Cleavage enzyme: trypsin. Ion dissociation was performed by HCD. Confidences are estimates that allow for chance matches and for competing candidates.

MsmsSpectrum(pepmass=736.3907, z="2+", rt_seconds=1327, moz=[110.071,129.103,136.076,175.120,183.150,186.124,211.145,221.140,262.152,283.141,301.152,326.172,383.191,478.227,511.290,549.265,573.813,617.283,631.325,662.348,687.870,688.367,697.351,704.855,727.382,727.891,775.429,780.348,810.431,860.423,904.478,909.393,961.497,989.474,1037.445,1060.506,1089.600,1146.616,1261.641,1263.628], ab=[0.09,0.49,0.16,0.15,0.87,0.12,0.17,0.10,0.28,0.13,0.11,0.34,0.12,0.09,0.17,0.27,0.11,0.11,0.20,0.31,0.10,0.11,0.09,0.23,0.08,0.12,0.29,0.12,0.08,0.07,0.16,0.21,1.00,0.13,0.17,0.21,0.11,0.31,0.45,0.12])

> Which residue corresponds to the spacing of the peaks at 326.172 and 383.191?
For a gap of 57.019, the match is glycine (G), with residue mass 57.021.

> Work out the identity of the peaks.
175.120: y1 | 183.150: a2 | 186.124: internal GK | 211.145: b2 | 262.152: y2 | 301.152: internal DGK | 326.172: b3 | 383.191: b4 | 478.227: y4 | 511.290: b5 | 549.265: y5 | 573.813: y11^2 | 631.325: y12^2 | 662.348: y6 | 687.870: y13^2 | 688.367: y13^2 M+1 | 697.351: b7 | 727.382: precursor-18^2 | 775.429: y7 | 810.431: b8 | 904.478: y8 | 961.497: y9 | 1089.600: y10 | 1146.616: y11 | 1261.641: y12

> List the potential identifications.
PIDGKGEIIASESR (almost certain, 99%)

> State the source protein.
ATP synthase subunit alpha, chloroplastic (atpA, P12112), residues 115 to 128; the same sequence is also encoded elsewhere (other genes: 11).

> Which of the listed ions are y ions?
y1, y2, y4, y5, y6, y7, y8, y9, y10, y11, y12 and y13.